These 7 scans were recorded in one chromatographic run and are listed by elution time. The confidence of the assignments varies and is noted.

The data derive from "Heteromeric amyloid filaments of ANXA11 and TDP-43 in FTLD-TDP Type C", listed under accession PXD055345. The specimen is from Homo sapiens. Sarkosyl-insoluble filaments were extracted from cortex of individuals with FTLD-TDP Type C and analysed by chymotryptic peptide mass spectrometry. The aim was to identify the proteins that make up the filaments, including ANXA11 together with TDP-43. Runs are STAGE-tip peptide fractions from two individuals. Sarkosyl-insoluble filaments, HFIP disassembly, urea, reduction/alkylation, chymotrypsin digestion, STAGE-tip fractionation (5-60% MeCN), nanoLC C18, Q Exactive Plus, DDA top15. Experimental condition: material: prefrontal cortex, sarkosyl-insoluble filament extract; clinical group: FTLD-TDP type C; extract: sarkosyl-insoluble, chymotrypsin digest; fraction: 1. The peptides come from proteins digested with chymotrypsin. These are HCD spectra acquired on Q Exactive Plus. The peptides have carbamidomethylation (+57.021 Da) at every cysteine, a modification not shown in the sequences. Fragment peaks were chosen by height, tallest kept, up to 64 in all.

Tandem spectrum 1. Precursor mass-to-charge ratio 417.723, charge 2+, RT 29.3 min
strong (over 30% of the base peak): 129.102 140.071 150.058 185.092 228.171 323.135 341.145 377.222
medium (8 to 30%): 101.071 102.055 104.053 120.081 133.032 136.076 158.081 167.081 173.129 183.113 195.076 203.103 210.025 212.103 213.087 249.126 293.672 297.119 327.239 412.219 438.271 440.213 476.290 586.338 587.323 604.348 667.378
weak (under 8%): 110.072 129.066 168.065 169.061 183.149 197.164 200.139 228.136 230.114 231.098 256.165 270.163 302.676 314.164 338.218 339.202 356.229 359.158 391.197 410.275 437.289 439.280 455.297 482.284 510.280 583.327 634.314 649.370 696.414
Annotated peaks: 150.058 -> y1, 249.126 -> y2, 377.222 -> y3, 476.290 -> y4, 604.348 -> y5, 302.676 -> y5²⁺, 231.098 -> b2, 359.158 -> b3, 587.323 -> y5-NH3, 213.087 -> b2-H2O, 341.145 -> b3-H2O, 440.213 -> b4-H2O, 667.378 -> b6-H2O, 102.055 -> a1, 203.103 -> a2, 327.239 -> int. VKV, 356.229 -> int. QVK, 455.297 -> int. QVKV, 101.071 -> imm. Q, 104.053 -> imm. M
Call: ETQVKVM - very strong
Theoretical neutral mass: 833.4317 Da
Intensity explained: 39%
Cleavages seen: 5 of 6
Protein match: TAR DNA-binding protein 43 (TARDBP, Q13148)
Protein positions: 156-162
Species: Homo sapiens
Measured neutral mass: 833.431 Da
Termini: one end was not made by the enzyme

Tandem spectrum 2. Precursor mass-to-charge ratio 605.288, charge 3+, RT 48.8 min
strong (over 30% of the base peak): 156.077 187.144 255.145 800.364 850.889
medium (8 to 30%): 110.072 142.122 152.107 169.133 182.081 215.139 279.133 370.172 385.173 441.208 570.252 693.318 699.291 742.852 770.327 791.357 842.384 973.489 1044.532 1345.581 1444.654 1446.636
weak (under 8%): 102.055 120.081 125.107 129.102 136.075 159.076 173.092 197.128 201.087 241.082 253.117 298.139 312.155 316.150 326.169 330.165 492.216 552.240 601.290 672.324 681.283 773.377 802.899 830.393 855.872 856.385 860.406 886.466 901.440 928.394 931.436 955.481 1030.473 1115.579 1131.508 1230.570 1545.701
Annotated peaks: 156.077 -> y1, 255.145 -> y2, 370.172 -> y3, 441.208 -> y4, 570.252 -> y5, 699.291 -> y6, 770.327 -> y7, 928.394 -> y9, 693.318 -> y13²⁺, 742.852 -> y14²⁺, 800.364 -> y15²⁺, 850.889 -> y16²⁺, 215.139 -> b2, 330.165 -> b3, 886.466 -> b8, 973.489 -> b9, 1044.532 -> b10, 552.240 -> y5-H2O, 681.283 -> y6-H2O, 791.357 -> y15-H2O²⁺, 842.384 -> y16-NH3²⁺, 197.128 -> b2-H2O, 312.155 -> b3-H2O, 955.481 -> b9-H2O, 187.144 -> a2, 159.076 -> int. AS, 173.092 -> int. EA-CO, 201.087 -> int. EA, 298.139 -> int. TDV-H2O, 316.150 -> int. TDV, 102.055 -> imm. E, 110.072 -> imm. H
Call: LTDVTREASAAEEADVH - very strong
Theoretical neutral mass: 1812.8490 Da
Intensity explained: 68%
Cleavages seen: 13 of 16
Protein match: Enolase-phosphatase E1 (ENOPH1, Q9UHY7)
Protein positions: 210-226
Species: Homo sapiens
Measured neutral mass: 1812.842 Da
Termini: one end was not made by the enzyme

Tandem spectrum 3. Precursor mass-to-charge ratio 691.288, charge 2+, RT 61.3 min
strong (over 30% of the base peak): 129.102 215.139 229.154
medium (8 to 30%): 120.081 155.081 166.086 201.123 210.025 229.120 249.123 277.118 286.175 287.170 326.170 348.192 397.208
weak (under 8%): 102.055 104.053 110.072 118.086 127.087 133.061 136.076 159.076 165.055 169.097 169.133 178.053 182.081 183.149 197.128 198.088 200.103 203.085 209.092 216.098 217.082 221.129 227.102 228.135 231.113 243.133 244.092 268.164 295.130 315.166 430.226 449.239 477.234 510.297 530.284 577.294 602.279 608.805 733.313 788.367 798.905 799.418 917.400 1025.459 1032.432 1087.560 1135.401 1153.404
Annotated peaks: 229.154 -> y2, 286.175 -> y3, 430.226 -> y5, 602.279 -> y7, 733.313 -> y8, 159.076 -> b2, 216.098 -> b3, 315.166 -> b4, 1153.404 -> b13, 268.164 -> y3-H2O, 198.088 -> b3-H2O, 1135.401 -> b13-H2O, 287.170 -> a4, 104.053 -> imm. M
Call: ASGVSSCMGDSGGPL - very strong
Theoretical neutral mass: 1380.5650 Da
Intensity explained: 30%
Cleavages seen: 8 of 14
Measured neutral mass: 1380.561 Da
Termini: one end was not made by the enzyme

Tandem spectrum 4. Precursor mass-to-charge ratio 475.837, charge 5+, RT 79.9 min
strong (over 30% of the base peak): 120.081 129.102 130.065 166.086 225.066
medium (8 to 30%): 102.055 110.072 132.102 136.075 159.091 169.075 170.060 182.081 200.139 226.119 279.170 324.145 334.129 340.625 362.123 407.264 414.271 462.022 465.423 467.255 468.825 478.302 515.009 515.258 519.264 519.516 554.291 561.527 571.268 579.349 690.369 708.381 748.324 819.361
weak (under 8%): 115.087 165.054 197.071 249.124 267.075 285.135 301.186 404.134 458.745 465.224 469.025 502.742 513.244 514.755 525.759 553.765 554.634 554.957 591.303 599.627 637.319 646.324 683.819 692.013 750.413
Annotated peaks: 166.086 -> y1, 279.170 -> y2, 407.264 -> y3, 478.302 -> y4, 579.349 -> y5, 467.255 -> y8²⁺, 554.291 -> y14³⁺, 646.324 -> y16³⁺, 692.013 -> y17³⁺, 458.745 -> y8-NH3²⁺, 301.186 -> int. TAK, 414.271 -> int. TAKL, 513.244 -> int. HFEV, 515.258 -> int. DRKD, 102.055 -> imm. E, 110.072 -> imm. H, 120.081 -> imm. F, 159.091 -> imm. W
Call: NWHFEVNDRKDPQETAKLF selected as M+1 - strong
Theoretical neutral mass: 2373.1502 Da
Intensity explained: 36%
Cleavages seen: 9 of 18
Protein match: Major vault protein (MVP, Q14764)
Protein positions: 544-562
Species: Homo sapiens
Measured neutral mass: 2374.149 Da (M+1 peak)

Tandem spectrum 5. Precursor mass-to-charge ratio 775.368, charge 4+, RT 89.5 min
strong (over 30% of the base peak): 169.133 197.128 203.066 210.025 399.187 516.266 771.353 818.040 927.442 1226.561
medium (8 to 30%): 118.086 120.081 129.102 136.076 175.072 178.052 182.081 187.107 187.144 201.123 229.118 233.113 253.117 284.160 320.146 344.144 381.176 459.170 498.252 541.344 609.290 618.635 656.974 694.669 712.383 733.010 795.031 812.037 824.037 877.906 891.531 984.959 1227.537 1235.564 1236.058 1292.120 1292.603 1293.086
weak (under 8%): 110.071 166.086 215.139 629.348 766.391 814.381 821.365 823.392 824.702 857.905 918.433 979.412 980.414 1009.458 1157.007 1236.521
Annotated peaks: 118.086 -> y1, 233.113 -> y2, 320.146 -> y3, 516.266 -> y5, 629.348 -> y6, 712.383 -> b6, 821.365 -> b14²⁺, 877.906 -> b15²⁺, 927.442 -> b16²⁺, 618.635 -> b16³⁺, 984.959 -> b17²⁺, 656.974 -> b17³⁺, 694.669 -> b18³⁺, 733.010 -> b19³⁺, 771.353 -> b20³⁺, 795.031 -> b21³⁺, 1235.564 -> b22²⁺, 824.037 -> b22³⁺, 498.252 -> y5-H2O, 918.433 -> b16-H2O²⁺, 1226.561 -> b22-H2O²⁺, 169.133 -> int. PV-CO, 175.072 -> int. SD-CO, 187.107 -> int. VS, 197.128 -> int. PV, 201.123 -> int. SL, 203.066 -> int. SD, 229.118 -> int. DL, 284.160 -> int. PVS, 344.144 -> int. DLD, 399.187 -> int. PVSD, 459.170 -> int. DLDD, 1236.058 -> b22²⁺ isotope
Call: RPQSKN(deam)GPQEKDCDLVDLDDASLPVSDV - moderate
Measured neutral mass: 3097.443 Da

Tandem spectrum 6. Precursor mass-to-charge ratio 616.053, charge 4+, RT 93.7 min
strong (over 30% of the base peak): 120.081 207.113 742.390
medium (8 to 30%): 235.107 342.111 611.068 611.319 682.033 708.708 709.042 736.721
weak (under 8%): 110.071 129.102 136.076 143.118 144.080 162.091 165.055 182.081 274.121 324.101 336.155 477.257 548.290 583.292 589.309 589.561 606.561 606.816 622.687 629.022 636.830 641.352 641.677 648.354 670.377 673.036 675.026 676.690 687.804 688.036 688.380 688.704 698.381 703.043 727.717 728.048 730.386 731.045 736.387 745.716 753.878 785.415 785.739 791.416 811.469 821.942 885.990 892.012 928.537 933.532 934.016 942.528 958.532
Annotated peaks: 182.081 -> y1, 342.111 -> y2, 583.292 -> y4, 477.257 -> y7²⁺, 670.377 -> y10²⁺, 785.415 -> y12²⁺, 611.319 -> y14³⁺, 324.101 -> y2-H2O, 110.071 -> imm. H, 120.081 -> imm. F, 136.076 -> imm. Y
Call: AFNHSADFETVRMIKEKLCY selected as M+2 - strong
Theoretical neutral mass: 2458.1773 Da
Intensity explained: 17%
Cleavages seen: 7 of 19
Protein match: Actin-related protein 2 (ACTR2, P61160)
Protein positions: 203-222
Species: Homo sapiens
Measured neutral mass: 2460.183 Da (M+2 peak)

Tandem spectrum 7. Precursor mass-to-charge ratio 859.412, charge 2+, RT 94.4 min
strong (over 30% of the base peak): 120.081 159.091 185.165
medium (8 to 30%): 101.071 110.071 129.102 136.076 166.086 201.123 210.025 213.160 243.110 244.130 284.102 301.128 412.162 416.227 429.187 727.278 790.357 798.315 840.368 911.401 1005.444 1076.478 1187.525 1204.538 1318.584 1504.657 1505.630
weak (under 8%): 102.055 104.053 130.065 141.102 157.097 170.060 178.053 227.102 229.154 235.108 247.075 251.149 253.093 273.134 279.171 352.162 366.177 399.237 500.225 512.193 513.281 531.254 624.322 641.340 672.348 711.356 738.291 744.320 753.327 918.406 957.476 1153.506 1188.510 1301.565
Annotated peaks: 166.086 -> y1, 279.171 -> y2, 416.227 -> y3, 531.254 -> y4, 790.357 -> y6, 918.406 -> y7, 1005.444 -> y8, 1076.478 -> y9, 1204.538 -> y10, 1318.584 -> y11, 1504.657 -> y12, 213.160 -> b2, 399.237 -> b3, 513.281 -> b4, 641.340 -> b5, 1187.525 -> y10-NH3, 1301.565 -> y11-NH3, 744.320 -> y12-NH3²⁺, 185.165 -> a2, 243.110 -> int. NQ, 251.149 -> int. HI, 253.093 -> int. DH, 273.134 -> int. WN-CO, 301.128 -> int. WN, 352.162 -> int. VDH, 366.177 -> int. DHI, 429.187 -> int. WNQ, 500.225 -> int. WNQA, 512.193 -> int. CVDH, 101.071 -> imm. Q, 110.071 -> imm. H, 120.081 -> imm. F, 159.091 -> imm. W
Call: VIWNQASQCVDHIF selected as M+1 - very strong
Theoretical neutral mass: 1715.8090 Da
Intensity explained: 66%
Cleavages seen: 11 of 13
Protein match: Lethal(2) giant larvae protein homolog 1 (LLGL1, Q15334)
Protein positions: 221-234
Species: Homo sapiens
Measured neutral mass: 1716.809 Da (M+1 peak)